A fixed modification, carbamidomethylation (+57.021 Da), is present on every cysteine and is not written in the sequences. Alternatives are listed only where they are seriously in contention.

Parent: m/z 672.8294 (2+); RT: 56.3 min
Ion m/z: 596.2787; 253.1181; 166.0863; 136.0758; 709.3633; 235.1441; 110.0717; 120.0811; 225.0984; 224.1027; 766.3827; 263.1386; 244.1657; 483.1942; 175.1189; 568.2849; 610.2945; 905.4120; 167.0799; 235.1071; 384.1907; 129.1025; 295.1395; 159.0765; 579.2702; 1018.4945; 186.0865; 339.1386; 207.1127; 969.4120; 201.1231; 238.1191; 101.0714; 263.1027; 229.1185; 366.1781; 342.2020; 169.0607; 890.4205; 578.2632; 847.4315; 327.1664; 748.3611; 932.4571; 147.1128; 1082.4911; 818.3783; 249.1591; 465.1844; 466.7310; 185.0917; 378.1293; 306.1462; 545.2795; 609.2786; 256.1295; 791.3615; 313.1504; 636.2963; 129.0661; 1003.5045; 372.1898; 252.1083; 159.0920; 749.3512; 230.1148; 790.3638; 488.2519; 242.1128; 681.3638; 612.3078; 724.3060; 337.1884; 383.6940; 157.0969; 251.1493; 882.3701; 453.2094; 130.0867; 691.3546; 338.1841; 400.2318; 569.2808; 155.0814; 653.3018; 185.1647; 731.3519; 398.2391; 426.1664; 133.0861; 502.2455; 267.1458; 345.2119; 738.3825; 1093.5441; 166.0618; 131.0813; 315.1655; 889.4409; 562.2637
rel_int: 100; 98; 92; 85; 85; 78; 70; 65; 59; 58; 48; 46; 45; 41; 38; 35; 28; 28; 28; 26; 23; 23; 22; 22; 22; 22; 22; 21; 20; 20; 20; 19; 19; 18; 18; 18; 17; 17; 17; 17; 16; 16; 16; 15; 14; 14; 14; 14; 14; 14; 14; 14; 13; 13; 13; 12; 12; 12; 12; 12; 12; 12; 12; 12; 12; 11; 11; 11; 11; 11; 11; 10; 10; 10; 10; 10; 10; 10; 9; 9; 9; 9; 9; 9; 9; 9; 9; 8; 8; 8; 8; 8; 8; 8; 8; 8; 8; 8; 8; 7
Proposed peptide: SHNSGIIGPSAASF (near certain, 99%)
Modified residues: none
Elemental formula: C58H89N17O20
Backbone bonds with an ion: 9 of 13
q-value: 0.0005
Neutral mass: 1343.644 Da
Cleavage: one end was not made by the enzyme
Order not shown by the fragments: S1-H2, P9-A12
Peak annotations: [(110.07, "imm. H"), (120.08, "imm. F"), (131.08, "int. SA-CO"), (155.08, "int. GP"), (157.10, "int. PS-CO"), (159.08, "int. SA"), (166.09, "y(1)"), (167.08, "int. PS-H2O"), (185.09, "int. PS"), (224.10, "int. GPS-H2O"), (225.10, "b(2)"), (230.11, "int. SAA"), (235.11, "y(2)-H2O"), (238.12, "int. PSA-H2O"), (242.11, "int. GPS"), (252.11, "int. HN"), (253.12, "y(2)"), (256.13, "int. PSA"), (306.15, "y(3)-H2O"), (313.15, "int. GPSA"), (327.17, "int. PSAA"), (339.14, "b(3)"), (372.19, "int. NSGI"), (383.69, "b(8)++"), (426.17, "b(4)"), (465.18, "b(5)-H2O"), (466.73, "b(10)-H2O++"), (483.19, "b(5)"), (502.25, "b(11)-H2O++"), (568.28, "a(6)"), (578.26, "b(6)-H2O"), (579.27, "y(6)"), (596.28, "b(6)"), (636.30, "y(7)"), (681.36, "a(7)"), (691.35, "b(7)-H2O"), (709.36, "b(7)"), (748.36, "b(8)-H2O"), (749.35, "b(8)-NH3"), (766.38, "b(8)"), (932.46, "b(10)-H2O"), (1003.50, "b(11)-H2O")]

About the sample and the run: Proteins were proteolysed with trypsin. Note that the data were acquired on Q Exactive HF with HCD fragmentation.